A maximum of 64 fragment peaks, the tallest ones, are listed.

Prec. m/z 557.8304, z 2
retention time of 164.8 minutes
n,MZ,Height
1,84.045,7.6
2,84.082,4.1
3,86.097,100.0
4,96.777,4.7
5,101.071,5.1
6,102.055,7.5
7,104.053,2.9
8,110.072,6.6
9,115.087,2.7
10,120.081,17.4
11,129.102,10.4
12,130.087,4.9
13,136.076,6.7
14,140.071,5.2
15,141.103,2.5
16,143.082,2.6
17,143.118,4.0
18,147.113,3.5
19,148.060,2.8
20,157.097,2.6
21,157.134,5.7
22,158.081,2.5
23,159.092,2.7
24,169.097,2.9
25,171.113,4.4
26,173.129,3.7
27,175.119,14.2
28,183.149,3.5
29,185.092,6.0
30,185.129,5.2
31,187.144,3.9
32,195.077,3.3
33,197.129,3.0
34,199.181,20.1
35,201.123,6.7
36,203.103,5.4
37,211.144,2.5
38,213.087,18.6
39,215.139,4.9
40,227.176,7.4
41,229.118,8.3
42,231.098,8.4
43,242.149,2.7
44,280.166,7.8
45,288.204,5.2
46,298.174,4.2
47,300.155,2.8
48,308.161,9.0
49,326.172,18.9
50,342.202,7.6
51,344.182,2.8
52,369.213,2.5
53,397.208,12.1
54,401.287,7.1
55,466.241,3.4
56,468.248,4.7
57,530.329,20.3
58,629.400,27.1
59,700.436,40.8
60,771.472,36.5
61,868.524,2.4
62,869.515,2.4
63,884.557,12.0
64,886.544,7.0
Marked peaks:
* 175.119 = y1
* 288.204 = y2
* 401.287 = y3
* 530.329 = y4
* 629.400 = y5
* 700.436 = y6
* 771.472 = y7
* 884.557 = y8
* 231.098 = b2
* 344.182 = b3
* 213.087 = b2-H2O
* 326.172 = b3-H2O
* 397.208 = b4-H2O
* 468.248 = b5-H2O
* 102.055 = a1
* 203.103 = a2
* 115.087 = int(AA-CO)
* 143.082 = int(AA)
* 143.118 = int(AV-CO)
* 157.134 = int(LA-CO)
* 171.113 = int(AV)
* 185.129 = int(LA)
* 187.144 = int(TL-CO)
* 197.129 = int(TL-H2O)
* 199.181 = int(IL-CO)
* 201.123 = int(VE-CO)
* 215.139 = int(TL)
* 227.176 = int(IL)
* 229.118 = int(VE)
* 242.149 = int(AAV)
* 300.155 = int(AVE)
* 342.202 = int(VEI)
* 84.045 = immonium E-H2O
* 86.097 = immonium L/I
Possible sequences:
#1 ETLAAVEILR - 99%
PTMs: none
Explained intensity: 75%
Bond coverage: 8 of 9
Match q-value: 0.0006
Precursor neutral mass: 1113.646 Da
Residues whose order the peaks leave open: E1-T2

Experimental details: Peptides were generated by digestion with trypsin. Setup: Q Exactive, HCD.